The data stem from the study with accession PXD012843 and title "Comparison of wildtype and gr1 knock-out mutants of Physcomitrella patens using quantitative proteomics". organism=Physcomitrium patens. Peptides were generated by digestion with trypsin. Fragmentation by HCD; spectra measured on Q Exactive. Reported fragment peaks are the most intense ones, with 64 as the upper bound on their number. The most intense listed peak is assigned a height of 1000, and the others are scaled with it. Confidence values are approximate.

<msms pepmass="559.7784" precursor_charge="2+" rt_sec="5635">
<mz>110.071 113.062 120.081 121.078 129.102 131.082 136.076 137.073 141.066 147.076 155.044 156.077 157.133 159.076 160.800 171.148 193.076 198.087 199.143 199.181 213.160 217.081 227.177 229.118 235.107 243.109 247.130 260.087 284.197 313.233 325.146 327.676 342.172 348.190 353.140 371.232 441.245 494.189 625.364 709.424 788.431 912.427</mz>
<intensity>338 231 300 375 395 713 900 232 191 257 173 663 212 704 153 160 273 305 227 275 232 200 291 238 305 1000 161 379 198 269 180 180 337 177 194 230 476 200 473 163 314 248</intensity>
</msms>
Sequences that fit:
1) ASGDYAIVVSH, 0.99
Share of listed intensity explained: 59%
Bond coverage: 6 of 10
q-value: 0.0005
What each peak is: 243.109 y2; 136.076 immonium Y; 131.082 a2; 159.076 b2; 156.077 y1; 441.245 y4; 625.364 y6; 260.087 SGD internal; 110.071 immonium H; 788.431 y7; 198.087 b3-H2O; 235.107 YA internal; 213.160 IV internal; 199.143 VV internal; 494.189 b5; 284.197 AIV internal; 141.066 b2-H2O; 348.190 YAI internal; 171.148 VV-CO internal